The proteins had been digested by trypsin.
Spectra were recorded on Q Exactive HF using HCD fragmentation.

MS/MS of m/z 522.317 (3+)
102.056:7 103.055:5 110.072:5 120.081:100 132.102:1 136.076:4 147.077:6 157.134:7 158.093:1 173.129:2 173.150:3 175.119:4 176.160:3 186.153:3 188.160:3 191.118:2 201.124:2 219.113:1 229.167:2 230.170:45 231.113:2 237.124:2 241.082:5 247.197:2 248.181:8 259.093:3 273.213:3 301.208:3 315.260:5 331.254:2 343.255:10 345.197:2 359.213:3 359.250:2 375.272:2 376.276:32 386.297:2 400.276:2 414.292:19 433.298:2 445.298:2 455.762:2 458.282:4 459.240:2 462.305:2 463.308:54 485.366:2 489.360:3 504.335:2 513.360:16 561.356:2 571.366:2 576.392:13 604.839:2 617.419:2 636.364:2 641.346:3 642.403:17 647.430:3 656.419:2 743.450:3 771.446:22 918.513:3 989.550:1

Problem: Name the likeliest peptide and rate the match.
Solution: [TMT6plex]-LAVEEFAISK[TMT6plex]
How sure: confident, 99%
Competing matches: none close

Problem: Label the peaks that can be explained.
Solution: 102.06 immonium E; 120.08 immonium F; 173.13 int. IS-CO; 191.12 int. FA-CO; 201.12 int. IS; 219.11 int. FA; 230.17 intact tag; 241.08 int. EE-H2O; 259.09 int. EE; 315.26 a1; 343.26 b1; 359.25 y1-NH3; 376.28 y1; 386.30 a2; 414.29 b2; 445.30 y2-H2O; 463.31 y2; 485.37 a3; 513.36 b3; 576.39 y3; 642.40 b4; 647.43 y4; 743.45 a5; 771.45 b5; 918.51 b6; 989.55 b7

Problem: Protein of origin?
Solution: Glucosamine/galactosamine-6-phosphate isomerase domain-containing protein (EHUX00137_LOCUS38008, A0A7S3TI07), residues 32 to 41 (not unique: other genes encoding it, 2).

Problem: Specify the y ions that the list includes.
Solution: y1, y2, y3 and y4.